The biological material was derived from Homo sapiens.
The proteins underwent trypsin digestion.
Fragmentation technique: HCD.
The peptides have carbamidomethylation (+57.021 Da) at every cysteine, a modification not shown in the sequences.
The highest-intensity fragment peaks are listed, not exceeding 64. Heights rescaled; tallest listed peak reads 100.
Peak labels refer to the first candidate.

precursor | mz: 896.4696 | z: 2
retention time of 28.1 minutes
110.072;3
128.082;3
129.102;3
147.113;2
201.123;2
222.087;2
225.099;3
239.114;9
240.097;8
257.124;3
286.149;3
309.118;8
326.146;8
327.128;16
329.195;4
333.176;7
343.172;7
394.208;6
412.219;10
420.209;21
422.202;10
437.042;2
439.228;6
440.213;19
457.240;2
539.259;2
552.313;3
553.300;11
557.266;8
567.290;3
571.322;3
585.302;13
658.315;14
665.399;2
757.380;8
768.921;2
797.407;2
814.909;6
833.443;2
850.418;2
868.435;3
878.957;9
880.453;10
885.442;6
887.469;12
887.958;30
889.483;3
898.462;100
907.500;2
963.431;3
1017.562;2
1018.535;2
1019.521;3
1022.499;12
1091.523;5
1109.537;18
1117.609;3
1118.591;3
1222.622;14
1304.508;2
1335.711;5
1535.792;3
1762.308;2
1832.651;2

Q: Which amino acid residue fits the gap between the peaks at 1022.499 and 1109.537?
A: Gap 87.038: serine (S), residue mass 87.032.

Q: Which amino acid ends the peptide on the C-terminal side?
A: Residue: lysine (K).

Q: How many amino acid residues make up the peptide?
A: Its length is 16 residues.

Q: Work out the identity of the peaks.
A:
y1 +K 147.113
y3 +GE 333.176
y4 +S 420.209
y5 +H 557.266
y6 +T 658.315
y7 +V 757.380
y8 +Q 885.442
y9 +H 1022.499
y10 +S 1109.537
y11 +L 1222.622
y12 +L 1335.711
b2 +QQ 257.124
b4 +SL 457.240
b8 907.500
y1-H2O 129.102
y5-H2O 539.259
y10-H2O 1091.523
b2-H2O 239.114
b2-NH3 240.097
b3-H2O 326.146
b3-NH3 327.128
b4-H2O 439.228
b4-NH3 440.213
b5-H2O 552.313
b5-NH3 553.300
b6-H2O 665.399
b8-H2O 889.483
b9-NH3 1018.535
b10-NH3 1117.609
b15-NH3++ 814.909
p-H2O++ 887.469
p-NH3++ 887.958
int. SL 201.123
int. SH 225.099
Imm-H 110.072

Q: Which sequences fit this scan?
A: QQSLLLSHQVTHSGEK
Chance of being right: 0.99

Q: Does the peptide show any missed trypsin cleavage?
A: No missed cleavages.

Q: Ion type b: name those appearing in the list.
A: b2, b4 and b8.